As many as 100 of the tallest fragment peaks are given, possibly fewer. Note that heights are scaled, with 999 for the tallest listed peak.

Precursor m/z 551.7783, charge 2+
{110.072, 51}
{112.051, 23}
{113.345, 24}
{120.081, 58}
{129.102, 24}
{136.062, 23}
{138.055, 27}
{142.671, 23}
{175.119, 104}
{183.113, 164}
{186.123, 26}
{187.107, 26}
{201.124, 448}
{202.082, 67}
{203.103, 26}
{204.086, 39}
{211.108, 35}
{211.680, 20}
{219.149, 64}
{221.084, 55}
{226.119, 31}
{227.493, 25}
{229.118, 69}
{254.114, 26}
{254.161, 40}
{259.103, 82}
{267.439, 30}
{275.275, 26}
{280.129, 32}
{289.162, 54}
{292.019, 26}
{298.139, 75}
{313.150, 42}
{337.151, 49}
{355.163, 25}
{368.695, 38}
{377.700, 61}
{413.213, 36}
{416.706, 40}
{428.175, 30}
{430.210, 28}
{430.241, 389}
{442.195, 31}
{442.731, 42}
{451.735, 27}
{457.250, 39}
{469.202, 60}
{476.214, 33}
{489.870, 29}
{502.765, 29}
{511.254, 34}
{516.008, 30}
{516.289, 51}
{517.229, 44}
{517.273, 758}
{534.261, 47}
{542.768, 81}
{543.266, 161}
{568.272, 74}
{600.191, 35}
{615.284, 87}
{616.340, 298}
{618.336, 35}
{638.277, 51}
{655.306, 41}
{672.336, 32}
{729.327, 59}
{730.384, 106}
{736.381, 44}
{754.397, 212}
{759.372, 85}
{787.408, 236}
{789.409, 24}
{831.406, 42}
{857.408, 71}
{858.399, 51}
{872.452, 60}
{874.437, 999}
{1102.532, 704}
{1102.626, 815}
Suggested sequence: EVSGNVSPGTR - 99%
Modified residues: none
Calculated mass: 1101.5415 Da
Precursor mass error: +0.5 ppm
Source protein: Fibrinogen alpha chain (FGA, P02671)
Measured neutral mass: 1101.542 Da
Peak annotations: {"y9": 874.437, "y5": 517.273, "a2": 201.124, "y4": 430.241, "y6": 616.340, "y8": 787.408, "p-17^2": 543.266, "y7": 730.384, "y1": 175.119, "internal-SGN": 259.103, "p-18^2": 542.768, "b3-18": 298.139, "b6-18": 568.272, "y9-17": 857.408, "b2": 229.118, "b5-18": 469.202, "b7-18": 655.306, "y4-17": 413.213, "b2-18": 211.108, "internal-VS": 187.107, "b4-18": 355.163}

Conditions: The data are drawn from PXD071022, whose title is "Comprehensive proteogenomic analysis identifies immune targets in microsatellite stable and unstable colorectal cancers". Taxon: Homo sapiens. The sample: material: primary tumor tissue (colon); clinical group: colorectal adenocarcinoma; extract: HLA class I peptides (W6/32 immunoprecipitation). The samples were not digested with a protease. Instrument of acquisition: Orbitrap Ascend.